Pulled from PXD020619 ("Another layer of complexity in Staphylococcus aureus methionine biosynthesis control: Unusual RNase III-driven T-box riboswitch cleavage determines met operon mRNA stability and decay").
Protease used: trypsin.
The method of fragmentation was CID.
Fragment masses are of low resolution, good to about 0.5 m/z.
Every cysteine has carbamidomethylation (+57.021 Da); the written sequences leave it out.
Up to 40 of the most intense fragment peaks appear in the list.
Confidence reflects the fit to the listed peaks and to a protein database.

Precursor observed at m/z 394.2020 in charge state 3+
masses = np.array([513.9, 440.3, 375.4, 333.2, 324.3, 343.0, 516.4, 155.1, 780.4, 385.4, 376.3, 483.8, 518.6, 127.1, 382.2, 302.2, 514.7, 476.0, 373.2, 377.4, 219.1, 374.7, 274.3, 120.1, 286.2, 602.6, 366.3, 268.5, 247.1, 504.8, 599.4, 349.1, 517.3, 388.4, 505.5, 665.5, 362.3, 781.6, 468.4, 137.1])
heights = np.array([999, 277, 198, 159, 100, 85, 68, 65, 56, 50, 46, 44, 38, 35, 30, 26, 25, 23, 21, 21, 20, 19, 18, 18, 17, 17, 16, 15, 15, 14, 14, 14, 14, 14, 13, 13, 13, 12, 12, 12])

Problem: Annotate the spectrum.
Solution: a2 = 127.1, b3 = 302.2, y5-18^2+ = 324.3, y5^2+ = 333.2, y8^3+ = 343.0, a4 = 373.2, y9^3+ = 375.4, y7^2+ = 440.3, y8^2+ or b9^2+ = 513.9, b5 = 516.4, b5 iso1 = 517.3, y6 = 780.4, y6 iso1 = 781.6

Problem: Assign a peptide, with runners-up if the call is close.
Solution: {"GPFVDEHLMK[+8.0142]": "99%"}